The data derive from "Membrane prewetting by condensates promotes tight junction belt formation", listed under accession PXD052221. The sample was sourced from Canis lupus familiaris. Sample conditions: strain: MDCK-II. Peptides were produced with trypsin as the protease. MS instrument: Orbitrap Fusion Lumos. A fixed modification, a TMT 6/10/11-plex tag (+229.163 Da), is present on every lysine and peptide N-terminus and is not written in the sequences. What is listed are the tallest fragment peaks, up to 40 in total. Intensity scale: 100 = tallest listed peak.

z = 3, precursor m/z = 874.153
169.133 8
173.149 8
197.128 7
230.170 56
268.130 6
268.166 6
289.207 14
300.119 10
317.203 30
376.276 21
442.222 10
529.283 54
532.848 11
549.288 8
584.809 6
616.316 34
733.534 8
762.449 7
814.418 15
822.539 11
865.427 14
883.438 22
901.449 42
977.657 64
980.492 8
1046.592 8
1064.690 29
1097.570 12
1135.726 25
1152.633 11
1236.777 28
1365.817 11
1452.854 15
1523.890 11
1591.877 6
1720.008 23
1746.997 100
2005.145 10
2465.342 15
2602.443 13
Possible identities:
  SPDSPTSPVASETASPFKK, 0.99
Chemical formula: C108[13C]12H193N24[15N]3O37
Calculated monoisotopic mass: 2619.4364 Da
Explained intensity: 75%
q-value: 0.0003
Precursor neutral mass: 2619.437 Da
Matched peaks: y1 376.276, y2 733.534, y4 977.657, y5 1064.690, y5(2+) 532.848, y6 1135.726, y7 1236.777, y8 1365.817, y9 1452.854, y10 1523.890, y10(2+) 762.449, y12 1720.008, y15 2005.145, y16(2+) 1046.592, y18(2+) 1152.633, b1 317.203, b3 529.283, b4 616.316, b6 814.418, b7 901.449, b9 1097.570, b7-18 883.438, b8-18 980.492, a1 289.207, int. PV-28 169.133, int. PV 197.128, int. PVA 268.166, int. PDS 300.119, tag ion 230.170